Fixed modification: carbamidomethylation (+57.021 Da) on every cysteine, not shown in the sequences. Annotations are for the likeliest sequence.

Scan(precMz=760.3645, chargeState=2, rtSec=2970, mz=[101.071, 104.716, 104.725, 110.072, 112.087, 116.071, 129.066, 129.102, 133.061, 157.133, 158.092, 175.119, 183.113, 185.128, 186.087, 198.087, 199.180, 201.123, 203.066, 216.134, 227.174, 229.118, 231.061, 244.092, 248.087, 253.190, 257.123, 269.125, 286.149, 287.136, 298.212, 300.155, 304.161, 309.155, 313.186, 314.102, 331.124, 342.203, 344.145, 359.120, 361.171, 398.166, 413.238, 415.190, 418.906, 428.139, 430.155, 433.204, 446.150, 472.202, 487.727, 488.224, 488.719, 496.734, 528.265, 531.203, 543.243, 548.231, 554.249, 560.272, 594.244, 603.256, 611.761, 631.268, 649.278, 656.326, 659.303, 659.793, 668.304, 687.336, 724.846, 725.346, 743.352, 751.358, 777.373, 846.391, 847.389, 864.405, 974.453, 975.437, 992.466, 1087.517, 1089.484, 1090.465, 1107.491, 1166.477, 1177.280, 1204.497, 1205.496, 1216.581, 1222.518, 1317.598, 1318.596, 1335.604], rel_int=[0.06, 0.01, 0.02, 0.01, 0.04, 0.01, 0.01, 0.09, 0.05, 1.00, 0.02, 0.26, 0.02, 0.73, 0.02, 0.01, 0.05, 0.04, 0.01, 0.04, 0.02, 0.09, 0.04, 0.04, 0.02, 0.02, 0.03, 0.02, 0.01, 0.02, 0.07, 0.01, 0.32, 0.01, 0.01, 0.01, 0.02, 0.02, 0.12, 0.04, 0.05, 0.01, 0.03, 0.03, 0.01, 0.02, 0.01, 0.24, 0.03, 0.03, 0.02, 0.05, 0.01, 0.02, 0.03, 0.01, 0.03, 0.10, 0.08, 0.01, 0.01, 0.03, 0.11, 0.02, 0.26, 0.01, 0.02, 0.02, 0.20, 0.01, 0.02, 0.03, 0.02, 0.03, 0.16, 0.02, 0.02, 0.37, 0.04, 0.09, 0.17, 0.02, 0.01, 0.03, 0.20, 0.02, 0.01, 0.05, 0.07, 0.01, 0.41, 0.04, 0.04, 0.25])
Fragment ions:
mz,ion
101.071,imm. Q
112.087,imm. R-17
157.133,a2
158.092,y1-17
175.119,y1
185.128,b2
199.180,II-28 internal
201.123,ID-28 internal
203.066,DD-28 internal
216.134,SK internal
227.174,II internal
229.118,ID internal
231.061,DD internal
244.092,DQ internal
286.149,y2-18
287.136,y2-17
298.212,b3
304.161,y2
331.124,DQS internal
342.203,IID internal
344.145,IDD internal
359.120,DDQ internal
413.238,b4
415.190,y3-18
433.204,y3
446.150,DDQS internal
472.202,IDDQ internal
487.727,y8-18^2+
488.224,y8-17^2+
496.734,y8^2+
528.265,b5
531.203,y4-17
548.231,y4
554.249,y9^2+
611.761,y10^2+
631.268,y5-18
649.278,y5
656.326,b6
659.303,y11-18^2+
659.793,y11-17^2+
668.304,y11^2+
724.846,y12^2+
725.346,b7-18
743.352,b7
751.358,parent-18^2+
777.373,y6
846.391,y7-18
864.405,y7
974.453,y8-18
975.437,y8-17
992.466,y8
1087.517,b10
1089.484,y9-18
1090.465,y9-17
1107.491,y9
1204.497,y10-18
1205.496,y10-17
1222.518,y10
1317.598,y11-18
1318.596,y11-18 isotope
1335.604,y11
Top candidate: AIIDDQSKTDEER
Probability correct: 0.99
Modifications: none
Formula: C61H102N18O27
Error: -1.1 ppm
Explained intensity: 91%
From protein: Small ribosomal subunit protein uS14 (rpsN, Q7WRB0)
Position in protein: 29-41
Observed mass: 1518.714 Da
Residues whose order the peaks leave open: none

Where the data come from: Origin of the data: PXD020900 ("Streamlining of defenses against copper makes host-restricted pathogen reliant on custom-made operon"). Biological source: Bordetella bronchiseptica. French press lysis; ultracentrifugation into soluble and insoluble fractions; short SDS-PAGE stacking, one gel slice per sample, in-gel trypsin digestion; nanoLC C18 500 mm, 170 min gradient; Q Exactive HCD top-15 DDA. Recorded for this sample: material: cells; medium: Stainer-Scholte medium. Digested with trypsin. Instrument: Q Exactive.